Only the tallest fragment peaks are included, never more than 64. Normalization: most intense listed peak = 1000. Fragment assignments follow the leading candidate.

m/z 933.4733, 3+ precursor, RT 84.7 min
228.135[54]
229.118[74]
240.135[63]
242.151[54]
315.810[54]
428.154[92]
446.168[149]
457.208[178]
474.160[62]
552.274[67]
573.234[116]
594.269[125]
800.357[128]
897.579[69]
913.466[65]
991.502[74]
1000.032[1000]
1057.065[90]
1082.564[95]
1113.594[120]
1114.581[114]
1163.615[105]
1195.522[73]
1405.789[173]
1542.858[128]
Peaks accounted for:
1082.564,y9
1405.789,y12 +PLI
1542.858,y13 +H
1000.032,y17^2
1113.594,y19^2 +NL
474.160,b4
573.234,b5 +V
800.357,b7 +NL
991.502,y17-NH3^2
446.168,a4
228.135,internal NL
457.208,internal PPFD
594.269,internal PPFDH
Peptide candidates:
1. N[+0.9840]DGWVNLPPFDHPLIWEGHVSLVR 0.80

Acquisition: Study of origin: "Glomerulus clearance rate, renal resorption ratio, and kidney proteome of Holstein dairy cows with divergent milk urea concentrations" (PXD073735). Sample origin: Bos taurus. Experimental condition: strain: German Holstein; material: kidney cortex and medulla; medium: total mixed ration, 15% crude protein. Peptides were produced with trypsin as the protease. These spectra were measured on Q Exactive HF.